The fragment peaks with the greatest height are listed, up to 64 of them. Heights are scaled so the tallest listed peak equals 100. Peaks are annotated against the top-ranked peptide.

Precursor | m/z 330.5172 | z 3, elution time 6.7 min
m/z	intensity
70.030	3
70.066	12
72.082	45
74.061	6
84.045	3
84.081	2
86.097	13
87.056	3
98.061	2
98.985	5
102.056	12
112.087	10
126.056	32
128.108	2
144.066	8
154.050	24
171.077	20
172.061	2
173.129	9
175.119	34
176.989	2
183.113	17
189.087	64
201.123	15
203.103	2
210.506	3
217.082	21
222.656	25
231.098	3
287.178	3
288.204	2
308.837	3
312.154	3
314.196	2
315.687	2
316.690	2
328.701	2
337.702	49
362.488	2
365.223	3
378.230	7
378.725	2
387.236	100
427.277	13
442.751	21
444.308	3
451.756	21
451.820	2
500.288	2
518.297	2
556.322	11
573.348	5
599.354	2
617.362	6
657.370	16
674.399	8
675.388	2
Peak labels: y1 = 175.119; y3 = 444.308; y3++ = 222.656; y4 = 573.348; y4++ = 287.178; y5 = 674.399; y5++ = 337.702; y6++ = 387.236; y7++ = 451.756; b2 = 217.082; y2-NH3 = 314.196; y3-NH3 = 427.277; y4-NH3 = 556.322; y5-NH3 = 657.370; y6-H2O++ = 378.230; y6-NH3++ = 378.725; y7-H2O++ = 442.751; a2 = 189.087; internal-VT-CO = 173.129; internal-VT-H2O = 183.113; internal-VT = 201.123; internal-TE-CO = 203.103; internal-TE = 231.098; internal-TELR = 500.288; imm V = 72.082; imm T = 74.061; imm E-H2O = 84.045; imm L/I = 86.097; imm E = 102.056; imm R-NH3 = 112.087
Match: SEVTELRR - almost certain, 99%
PTMs: none | Chemical formula: C40H72N14O15 | Precursor error: -0.4 ppm | Intensity explained: 78% | Backbone bonds with an ion: 6 of 7 | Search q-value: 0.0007 | Taxon: Homo sapiens

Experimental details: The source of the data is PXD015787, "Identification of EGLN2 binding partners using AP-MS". The sample is from Homo sapiens. Recorded for this sample: material: cell lysate GST pull-down; extract: GST affinity purification, tryptic peptides. Protein digestion was performed with trypsin. Precursors were fragmented using HCD; instrument: Q Exactive.